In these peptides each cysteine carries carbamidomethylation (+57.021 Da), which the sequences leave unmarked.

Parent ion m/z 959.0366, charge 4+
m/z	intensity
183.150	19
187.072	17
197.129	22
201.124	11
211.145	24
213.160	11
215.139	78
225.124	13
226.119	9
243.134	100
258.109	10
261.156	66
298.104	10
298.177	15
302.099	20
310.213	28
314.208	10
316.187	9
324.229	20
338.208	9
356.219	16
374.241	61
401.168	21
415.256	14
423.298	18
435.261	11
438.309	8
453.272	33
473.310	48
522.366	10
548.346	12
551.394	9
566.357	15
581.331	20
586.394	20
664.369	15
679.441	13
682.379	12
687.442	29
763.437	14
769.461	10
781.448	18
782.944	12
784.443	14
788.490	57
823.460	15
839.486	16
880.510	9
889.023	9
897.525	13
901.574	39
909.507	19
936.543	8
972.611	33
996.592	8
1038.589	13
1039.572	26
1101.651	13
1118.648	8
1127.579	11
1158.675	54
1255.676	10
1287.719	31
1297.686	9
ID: ELLPLLEQTVQMSKPVLIVADDIEGEALTTLVINK
Confidence in the match: 0.99
Other candidates: none in contention
PTMs: none
Calculated monoisotopic mass: 3832.1159 Da
Mass error: +0.4 ppm
Cleavages seen: 17 of 34
Protein's organism: Fusobacterium nucleatum
Measured neutral mass: 3832.117 Da
Order not shown by the fragments: E1-L2, E7-Q8, T9-I23, N34-K35
Interpreted peaks:
mz,ion
261.156,y_2
374.241,y_3
473.310,y_4
586.394,y_5
687.442,y_6
788.490,y_7
901.574,y_8
972.611,y_9
1101.651,y_10
1158.675,y_11
1287.719,y_12
243.134,b_2
356.219,b_3
453.272,b_4
566.357,b_5
679.441,b_6
936.543,b_8
225.124,b_2-H2O
338.208,b_3-H2O
435.261,b_4-H2O
548.346,b_5-H2O
1118.648,b_10-H2O
215.139,a_2
183.150,int(LP-CO)
187.072,int(AD)
197.129,int(PV)
201.124,int(TV)
211.145,int(LP)
213.160,int(VL)
258.109,int(EQ)
298.177,int(LTT-H2O)
302.099,int(ADD)
310.213,int(PVL)
314.208,int(TLV)
316.187,int(LTT)
324.229,int(LLP)
401.168,int(VADD)
415.256,int(TTLV)
423.298,int(PVLI)
438.309,int(KPVL)
522.366,int(PVLIV)
581.331,int(PLLEQ)
682.379,int(PLLEQT)

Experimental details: Organism of origin: Fusobacterium nucleatum subsp. nucleatum ATCC 23726. Experimental condition: strain: ATCC 23726; material: cells; genome: NZ_CP028109.1. For digestion, trypsin was used. The instrument was Orbitrap Fusion, and the fragmentation method was HCD.